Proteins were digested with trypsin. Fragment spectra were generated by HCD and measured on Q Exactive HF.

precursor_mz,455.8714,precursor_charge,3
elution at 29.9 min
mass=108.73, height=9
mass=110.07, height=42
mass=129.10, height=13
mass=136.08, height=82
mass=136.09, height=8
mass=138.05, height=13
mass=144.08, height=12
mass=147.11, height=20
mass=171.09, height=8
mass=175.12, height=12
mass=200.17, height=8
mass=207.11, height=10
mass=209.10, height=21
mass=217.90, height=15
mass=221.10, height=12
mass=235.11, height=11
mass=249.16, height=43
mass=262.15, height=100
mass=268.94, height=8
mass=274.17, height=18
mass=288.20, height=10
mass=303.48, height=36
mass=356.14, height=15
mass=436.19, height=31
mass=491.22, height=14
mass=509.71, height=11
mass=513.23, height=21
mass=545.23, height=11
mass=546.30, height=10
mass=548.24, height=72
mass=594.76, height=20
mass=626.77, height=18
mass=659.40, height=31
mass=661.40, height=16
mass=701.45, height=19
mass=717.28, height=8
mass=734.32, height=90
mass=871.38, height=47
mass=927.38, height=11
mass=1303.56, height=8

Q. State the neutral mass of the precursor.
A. 1364.592 Da, where the mass equals 3 times (m/z − 1.00728).

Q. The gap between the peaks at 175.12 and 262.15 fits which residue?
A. They sit 87.03 apart, and that matches serine (S) (residue mass 87.03).

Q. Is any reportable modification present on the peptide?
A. Yes, the peptide has oxidation on M4.

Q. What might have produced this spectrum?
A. IYAM(ox)HWGNDSR [99%]

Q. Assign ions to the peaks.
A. 175.12 y1 | 262.15 y2 | 491.22 y4 | 548.24 y5 | 734.32 y6 | 871.38 y7 | 436.19 y7^2 | 509.71 y8^2 | 545.23 y9^2 | 626.77 y10^2 | 513.23 y9-CH4SO^2 | 594.76 y10-CH4SO^2 | 249.16 a2 | 207.11 internal YA-CO | 235.11 internal YA | 356.14 internal AM(ox)H | 110.07 Imm-H | 136.08 Imm-Y

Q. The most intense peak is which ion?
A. m/z 262.15: y2, the last 2 residues (SR), charge 1+.

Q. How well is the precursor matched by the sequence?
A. The m/z should be 455.8717 in theory, so the error is -0.6 ppm.